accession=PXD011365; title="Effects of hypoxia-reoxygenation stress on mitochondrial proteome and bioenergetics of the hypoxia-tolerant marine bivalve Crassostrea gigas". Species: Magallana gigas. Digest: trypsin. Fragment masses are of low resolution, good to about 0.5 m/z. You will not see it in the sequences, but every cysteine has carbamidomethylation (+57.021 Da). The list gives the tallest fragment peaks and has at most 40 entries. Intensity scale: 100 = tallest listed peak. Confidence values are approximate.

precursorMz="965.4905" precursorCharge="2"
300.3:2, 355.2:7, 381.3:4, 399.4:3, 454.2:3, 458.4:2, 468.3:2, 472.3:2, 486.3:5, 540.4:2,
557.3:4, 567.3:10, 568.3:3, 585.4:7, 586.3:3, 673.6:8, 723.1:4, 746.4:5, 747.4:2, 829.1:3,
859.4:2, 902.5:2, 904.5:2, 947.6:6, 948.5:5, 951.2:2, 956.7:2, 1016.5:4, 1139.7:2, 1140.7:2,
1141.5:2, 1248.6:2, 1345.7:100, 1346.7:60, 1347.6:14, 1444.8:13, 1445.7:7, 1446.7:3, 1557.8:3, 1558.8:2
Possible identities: {"WSVIVPTMNEEENIIR": "fairly high, 90%"}
Modified residues: none
Elemental formula: C85H136N22O27S
Monoisotopic mass: 1928.9666 Da
Mass error: -0.1 ppm
Matched intensity: 79%
Bonds covered: 7 of 15
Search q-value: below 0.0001
Residues whose order the peaks leave open: W1-S2, T7-M8, E10-R16
Peaks accounted for:
m/z 902.5: y7
m/z 1016.5: y8
m/z 1248.6: y10
m/z 1345.7: y11
m/z 673.6: y11 2+
m/z 1444.8: y12
m/z 723.1: y12 2+
m/z 1557.8: y13
m/z 829.1: y14 2+
m/z 486.3: b4
m/z 585.4: b5
m/z 355.2: b3-H2O
m/z 468.3: b4-H2O
m/z 567.3: b5-H2O
m/z 458.4: a4
m/z 557.3: a5
m/z 956.7: precursor-H2O 2+
m/z 586.3: b5 isotope
m/z 1346.7: y11 isotope
m/z 1445.7: y12 isotope
m/z 1558.8: y13 isotope